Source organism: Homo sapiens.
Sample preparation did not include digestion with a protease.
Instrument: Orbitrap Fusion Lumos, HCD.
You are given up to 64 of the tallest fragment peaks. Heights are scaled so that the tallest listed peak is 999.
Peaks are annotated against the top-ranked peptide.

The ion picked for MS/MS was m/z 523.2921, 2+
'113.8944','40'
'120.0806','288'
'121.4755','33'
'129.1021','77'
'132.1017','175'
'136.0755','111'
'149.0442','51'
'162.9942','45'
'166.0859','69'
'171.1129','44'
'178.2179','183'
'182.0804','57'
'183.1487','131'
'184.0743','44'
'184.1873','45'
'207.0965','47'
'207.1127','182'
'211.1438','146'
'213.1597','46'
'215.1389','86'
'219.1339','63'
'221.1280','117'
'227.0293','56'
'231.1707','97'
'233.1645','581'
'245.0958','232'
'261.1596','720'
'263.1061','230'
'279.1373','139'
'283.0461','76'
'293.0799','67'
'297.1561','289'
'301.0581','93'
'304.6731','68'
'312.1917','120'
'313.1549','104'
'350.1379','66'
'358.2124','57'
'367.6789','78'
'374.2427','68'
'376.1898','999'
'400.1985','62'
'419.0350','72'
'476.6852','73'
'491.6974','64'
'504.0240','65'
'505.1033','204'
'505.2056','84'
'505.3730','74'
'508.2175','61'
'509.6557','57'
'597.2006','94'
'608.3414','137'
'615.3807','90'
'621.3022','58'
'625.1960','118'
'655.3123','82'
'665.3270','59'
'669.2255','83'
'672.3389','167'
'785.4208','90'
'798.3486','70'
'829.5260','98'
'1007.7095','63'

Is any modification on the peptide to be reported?
Yes. Modification(s): oxidation on M8.

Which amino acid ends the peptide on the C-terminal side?
L/I, leucine or isoleucine.

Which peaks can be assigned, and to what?
132.1017  y1 +I
279.1373  y2 +M[Oxidation]
376.1898  y3 +P
672.3389  y6 +PAQ
785.4208  y7 +L
261.1596  b2 +FL
374.2427  b3 +L
215.1389  y2-64
312.1917  y3-64
608.3414  y6-64
655.3123  y6-17
233.1645  a2
183.1487  internal-LP-28
211.1438  internal-LP
245.0958  internal-PM[Oxidation]
297.1561  internal-PAQ
120.0806  immonium F

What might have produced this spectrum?
FLLPAQPM[Oxidation]I, very high, 98%

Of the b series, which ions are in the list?
b2 and b3.

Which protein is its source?
Kynurenine 3-monooxygenase (KMO, O15229), residues 278 to 286.

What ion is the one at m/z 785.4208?
That's y7 at m/z 785.4208, in other words the last 7 residues (LPAQPMI), charge 1+.